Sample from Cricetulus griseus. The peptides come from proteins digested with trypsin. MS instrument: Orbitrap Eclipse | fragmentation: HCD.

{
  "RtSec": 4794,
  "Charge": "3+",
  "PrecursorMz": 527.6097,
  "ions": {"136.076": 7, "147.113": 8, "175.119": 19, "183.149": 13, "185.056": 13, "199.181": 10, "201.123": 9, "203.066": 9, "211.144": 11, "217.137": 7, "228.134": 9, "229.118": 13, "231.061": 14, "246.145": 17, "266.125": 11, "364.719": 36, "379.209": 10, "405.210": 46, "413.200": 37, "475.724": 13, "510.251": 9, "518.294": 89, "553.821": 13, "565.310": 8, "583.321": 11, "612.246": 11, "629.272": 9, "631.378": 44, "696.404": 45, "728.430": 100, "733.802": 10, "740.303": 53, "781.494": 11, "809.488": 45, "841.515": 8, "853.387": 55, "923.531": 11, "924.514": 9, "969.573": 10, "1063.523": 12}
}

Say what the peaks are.
m/z 175.119: y1 +R
m/z 405.210: y3 +TE
m/z 518.294: y4 +L
m/z 631.378: y5 +L
m/z 728.430: y6 +P
m/z 364.719: y6(2+)
m/z 841.515: y7 +L
m/z 969.573: y8 +Q
m/z 553.821: y9(2+) +H
m/z 231.061: b2 +DD
m/z 612.246: b5 +MIH
m/z 740.303: b6 +Q
m/z 853.387: b7 +L
m/z 475.724: b8(2+) +P
m/z 1063.523: b9 +L
m/z 203.066: a2
m/z 183.149: int LP-CO
m/z 211.144: int LP
m/z 266.125: int HQ
m/z 379.209: int IHQ
m/z 510.251: int MIHQ

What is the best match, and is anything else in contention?
DDMIHQLPLLTER [firm, 99%]

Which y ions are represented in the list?
y1, y3, y4, y5, y6, y7, y8 and y9.

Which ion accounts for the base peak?
The peak at m/z 728.430 belongs to y6, i.e. the last 6 residues (PLLTER), charge 1+.

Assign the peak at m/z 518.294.
The annotation at m/z 518.294 is y4, which stands for the last 4 residues (LTER), charge 1+.